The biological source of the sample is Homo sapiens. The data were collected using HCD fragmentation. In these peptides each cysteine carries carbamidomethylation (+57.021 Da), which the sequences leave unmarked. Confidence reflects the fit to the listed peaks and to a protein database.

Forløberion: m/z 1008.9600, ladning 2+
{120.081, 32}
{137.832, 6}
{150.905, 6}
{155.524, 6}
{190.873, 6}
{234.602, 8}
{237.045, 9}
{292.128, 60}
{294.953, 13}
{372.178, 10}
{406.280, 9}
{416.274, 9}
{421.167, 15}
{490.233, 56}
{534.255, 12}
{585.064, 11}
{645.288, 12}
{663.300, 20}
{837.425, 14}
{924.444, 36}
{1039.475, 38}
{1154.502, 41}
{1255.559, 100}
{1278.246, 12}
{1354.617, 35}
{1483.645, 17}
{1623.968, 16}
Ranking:
- SGFIEEVTDDSSFLGGGGSR (prob. 0.90)
Modified residues: none
Formula: C85H129N23O34
Mass error: -0.9 ppm
Protein: E3 ubiquitin-protein ligase RNF115 (RNF115, Q9Y4L5)
Organism: Homo sapiens
Neutral mass: 2015.905 Da
Stretches of unproven order: S1-F3, I4-E5, S12-L14, G15-R20
Fragment annotation: [(1255.56, "y13"), (292.13, "b3"), (490.23, "y6"), (1154.50, "y12"), (1039.48, "y11"), (924.44, "y10"), (1354.62, "y14"), (120.08, "F immonium"), (663.30, "b6"), (1483.65, "y15"), (837.43, "y9"), (645.29, "b6-H2O"), (534.26, "b5")]